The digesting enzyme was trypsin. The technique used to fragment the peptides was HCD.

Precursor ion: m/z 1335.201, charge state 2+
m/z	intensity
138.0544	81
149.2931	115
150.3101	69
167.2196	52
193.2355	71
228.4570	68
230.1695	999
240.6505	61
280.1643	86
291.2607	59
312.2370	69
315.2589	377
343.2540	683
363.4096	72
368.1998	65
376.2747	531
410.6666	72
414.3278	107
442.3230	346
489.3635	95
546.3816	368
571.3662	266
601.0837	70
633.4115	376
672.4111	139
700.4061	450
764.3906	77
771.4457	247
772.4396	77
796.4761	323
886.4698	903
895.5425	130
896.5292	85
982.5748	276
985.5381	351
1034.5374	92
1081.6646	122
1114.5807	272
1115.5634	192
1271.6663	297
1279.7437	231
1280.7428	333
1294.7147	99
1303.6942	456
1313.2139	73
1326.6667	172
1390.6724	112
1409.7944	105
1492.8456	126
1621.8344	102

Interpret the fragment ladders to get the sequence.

Given a precursor m/z of 1335.201 and a charge of 2+, the neutral mass equals 2668.387 Da.

y fragments, read from the C-terminus, starting with one water and one proton (19.018):
y1 376.2747: +357.2569 = K(+229.16)
y2 489.3635: +113.0888 = L/I
y3 546.3816: +57.0181 = G
y4 633.4115: +87.0299 = S
y5 796.4761: +163.0646 = Y
y6 895.5425: +99.0664 = V
y7 982.5748: +87.0323 = S
y(n) 1279.7437: +297.1689 = a gap, not read here
From the last y ion to the intact peptide (MH+): 1389.65 = a gap, not read here

b ladder, starting at 1.007 for a proton, read from the N-terminus:
b1 343.2540: +342.2467 = L/I with the terminal +229.16
b2 442.3230: +99.0690 = V
b3 571.3662: +129.0432 = E
b4 700.4061: +129.0399 = E
b5 771.4457: +71.0396 = A
b6 886.4698: +115.0241 = D
b7 985.5381: +99.0683 = V
b8 1114.5807: +129.0426 = E
b10 1390.6724: +276.0917 = possibly E + F, or E + M(+15.99) (order not shown)

So far the sequence reads [TMT6plex]-LVEEADVE{276.0917}{297.1689}SVYSGLK[TMT6plex], with masses in place of the unread parts. L = Leu or Ile.

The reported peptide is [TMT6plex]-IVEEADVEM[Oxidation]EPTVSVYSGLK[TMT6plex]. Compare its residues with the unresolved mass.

276.0917: M[Oxidation]E, 276.078 by calculation
297.1689: PTV, 297.169 by calculation
Peptide mass: 2668.392 Da (calculated).

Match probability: 99%
Ions assigned:
- whole tag, 230.17
- b6, 886.47
- b1, 343.25
- y1, 376.27
- b4, 700.41
- a1, 315.26
- y4, 633.41
- y3, 546.38
- b7, 985.54
- b2, 442.32
- y10+i, 1280.74
- y5, 796.48
- y7, 982.57
- b8, 1114.58
- b3, 571.37
- b5, 771.45
- y10, 1279.74
- b10-CH4SO, 1326.67
- a4, 672.41
- y6, 895.54
- b10, 1390.67
- a2, 414.33
- y2, 489.36